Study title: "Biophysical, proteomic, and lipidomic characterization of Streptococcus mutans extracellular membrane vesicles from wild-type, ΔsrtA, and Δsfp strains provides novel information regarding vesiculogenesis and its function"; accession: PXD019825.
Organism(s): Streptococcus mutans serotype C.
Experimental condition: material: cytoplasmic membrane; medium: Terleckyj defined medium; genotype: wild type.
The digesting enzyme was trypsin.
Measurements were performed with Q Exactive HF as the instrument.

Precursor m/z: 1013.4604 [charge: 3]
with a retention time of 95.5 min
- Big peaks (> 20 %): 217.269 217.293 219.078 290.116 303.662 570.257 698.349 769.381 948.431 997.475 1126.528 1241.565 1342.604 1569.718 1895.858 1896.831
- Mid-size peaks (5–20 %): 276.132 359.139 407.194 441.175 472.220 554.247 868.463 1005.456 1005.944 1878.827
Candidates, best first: {"SMAYSLTFQNPNDNLTDEEVAKYMEK": "99%"}
Chemical formula: C131H200N32O47S2
Theoretical neutral mass: 3037.3685 Da
Cleavages seen: 13 of 25
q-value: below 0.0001
Species: Streptococcus mutans
Neutral mass: 3037.359 Da
Residues the ladder does not order: S1-M2, Y4-Q9, P11-D13, N14-L15, M24-K26
Explained peaks:
407.194 → y3
570.257 → y4
698.349 → y5
769.381 → y6
868.463 → y7
1126.528 → y9
1241.565 → y10
1342.604 → y11
1569.718 → y13
1895.858 → y16
948.431 → y16++
1005.456 → y17++
219.078 → b2
290.116 → b3
1878.827 → y16-NH3
276.132 → int(FQ)